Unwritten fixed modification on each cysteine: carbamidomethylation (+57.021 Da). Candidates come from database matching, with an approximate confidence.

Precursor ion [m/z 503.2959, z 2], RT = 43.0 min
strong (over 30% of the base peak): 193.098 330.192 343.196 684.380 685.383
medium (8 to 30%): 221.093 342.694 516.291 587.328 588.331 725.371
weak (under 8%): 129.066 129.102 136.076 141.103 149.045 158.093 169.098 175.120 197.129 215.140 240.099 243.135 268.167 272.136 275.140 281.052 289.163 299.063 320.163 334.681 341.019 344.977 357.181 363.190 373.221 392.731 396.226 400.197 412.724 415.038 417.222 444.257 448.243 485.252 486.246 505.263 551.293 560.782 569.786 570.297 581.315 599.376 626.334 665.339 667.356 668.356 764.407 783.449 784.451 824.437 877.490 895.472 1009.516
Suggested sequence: KLVNAGFTR (prob. 0.90)
PTMs: none | Elemental formula: C45H76N14O12 | Precursor mass error: +0.5 ppm | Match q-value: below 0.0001 | Protein's organism: Mycobacterium tuberculosis | Observed mass: 1004.577 Da | Residues whose order the peaks leave open: A5-T8
Annotated peaks: [(764.407, "y7"), (877.490, "y8"), (665.339, "y6"), (175.120, "y1"), (158.093, "y1-17"), (551.293, "y5")]
Looks chimeric with: GYVPAVQNR, 2+, precursor 502.27. Ions: b2 221.093, y2 289.163, b3 320.163, y3 417.222, y4 516.291, y5 587.328, y6 684.380, y7 783.449

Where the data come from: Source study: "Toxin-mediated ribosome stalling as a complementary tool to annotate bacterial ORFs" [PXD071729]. Sample origin: Mycobacterium tuberculosis H37Rv. Cleavage enzyme: trypsin. These spectra were measured on Orbitrap Eclipse.